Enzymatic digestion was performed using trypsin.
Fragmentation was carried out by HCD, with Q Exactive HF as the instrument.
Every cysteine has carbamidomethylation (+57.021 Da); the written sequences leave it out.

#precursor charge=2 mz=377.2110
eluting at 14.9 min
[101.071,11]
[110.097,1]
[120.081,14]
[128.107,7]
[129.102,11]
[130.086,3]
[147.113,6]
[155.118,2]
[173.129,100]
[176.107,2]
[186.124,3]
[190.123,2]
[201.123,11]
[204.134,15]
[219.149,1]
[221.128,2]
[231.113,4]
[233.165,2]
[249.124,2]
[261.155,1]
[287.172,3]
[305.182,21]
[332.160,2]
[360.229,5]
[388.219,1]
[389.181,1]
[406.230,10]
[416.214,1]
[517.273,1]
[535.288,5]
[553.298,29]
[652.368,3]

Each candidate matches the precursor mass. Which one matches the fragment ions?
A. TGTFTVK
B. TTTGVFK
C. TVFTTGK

Answer: C
Counting the matched b and y ions gives 2 for A, 2 for B and 7 for C.

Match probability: 99%
Ions assigned: {"173.129": "a_2", "553.298": "y_5", "305.182": "y_3", "204.134": "y_2", "120.081": "imm F", "129.102": "y_1-H2O", "201.123": "b_2", "406.230": "y_4", "147.113": "y_1", "535.288": "y_5-H2O", "231.113": "internal-FT-H2O", "186.124": "y_2-H2O", "130.086": "y_1-NH3", "287.172": "y_3-H2O", "652.368": "y_6", "221.128": "internal-FT-CO", "249.124": "internal-FT", "388.219": "y_4-H2O"}